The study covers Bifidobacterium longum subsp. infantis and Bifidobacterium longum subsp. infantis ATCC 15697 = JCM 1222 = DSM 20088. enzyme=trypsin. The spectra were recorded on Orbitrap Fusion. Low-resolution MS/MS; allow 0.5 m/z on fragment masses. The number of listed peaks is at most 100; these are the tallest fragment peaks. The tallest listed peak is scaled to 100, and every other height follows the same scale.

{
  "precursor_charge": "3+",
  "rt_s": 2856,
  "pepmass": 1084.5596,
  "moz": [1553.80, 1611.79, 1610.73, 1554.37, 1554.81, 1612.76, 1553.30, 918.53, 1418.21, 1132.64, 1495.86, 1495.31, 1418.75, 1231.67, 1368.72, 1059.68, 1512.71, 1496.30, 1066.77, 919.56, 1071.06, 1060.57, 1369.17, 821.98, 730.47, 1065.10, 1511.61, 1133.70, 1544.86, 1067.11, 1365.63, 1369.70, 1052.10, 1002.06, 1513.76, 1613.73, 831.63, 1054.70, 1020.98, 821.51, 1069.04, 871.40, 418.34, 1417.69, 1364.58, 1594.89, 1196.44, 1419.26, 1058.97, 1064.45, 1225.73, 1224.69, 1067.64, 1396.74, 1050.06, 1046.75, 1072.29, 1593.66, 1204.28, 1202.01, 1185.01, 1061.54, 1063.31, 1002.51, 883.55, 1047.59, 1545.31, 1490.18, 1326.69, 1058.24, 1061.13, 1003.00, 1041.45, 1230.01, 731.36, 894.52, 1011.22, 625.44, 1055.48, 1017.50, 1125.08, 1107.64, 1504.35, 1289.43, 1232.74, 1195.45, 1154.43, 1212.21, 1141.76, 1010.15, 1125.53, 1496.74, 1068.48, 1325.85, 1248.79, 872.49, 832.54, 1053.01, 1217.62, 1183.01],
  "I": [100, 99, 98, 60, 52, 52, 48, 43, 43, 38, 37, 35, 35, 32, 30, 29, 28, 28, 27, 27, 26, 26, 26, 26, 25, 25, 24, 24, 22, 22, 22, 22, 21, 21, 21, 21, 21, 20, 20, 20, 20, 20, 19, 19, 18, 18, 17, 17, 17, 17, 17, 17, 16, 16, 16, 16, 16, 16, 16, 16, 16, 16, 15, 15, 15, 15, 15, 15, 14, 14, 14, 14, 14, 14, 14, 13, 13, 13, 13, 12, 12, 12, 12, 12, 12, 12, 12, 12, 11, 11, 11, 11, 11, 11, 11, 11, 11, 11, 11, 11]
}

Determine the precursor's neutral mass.
3250.657 Da, where the mass equals 3 times (m/z − 1.00728).

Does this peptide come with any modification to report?
Modifications to report: none.

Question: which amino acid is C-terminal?
The residue is lysine (K).

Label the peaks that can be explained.
418.34 (y4), 730.47 (y7), 831.63 (y8), 918.53 (y9), 1132.64 (y11), 1231.67 (y12), 1544.86 (y15), 821.51 (y16++), 1046.75 (y20++), 1225.73 (y23++), 1217.62 (b11), 1364.58 (b12), 1511.61 (b13), 1610.73 (b14), 1011.22 (b18++), 1417.69 (b26++), 1553.30 (b29++), 731.36 (y7 isotope), 832.54 (y8 isotope), 919.56 (y9 isotope), 1133.70 (y11 isotope), 1232.74 (y12 isotope), 1611.79 (b14 isotope)

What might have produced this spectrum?
#1 LGMSQVWDENGFFVPVTLVDVSTNVVTAVK (secure)

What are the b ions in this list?
b11, b12, b13, b14, b18, b26 and b29.

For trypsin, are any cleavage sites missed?
No site was missed.

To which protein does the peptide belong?
Large ribosomal subunit protein uL3 (rplC, B7GNE0, Bifidobacterium longum), residues 12 to 41.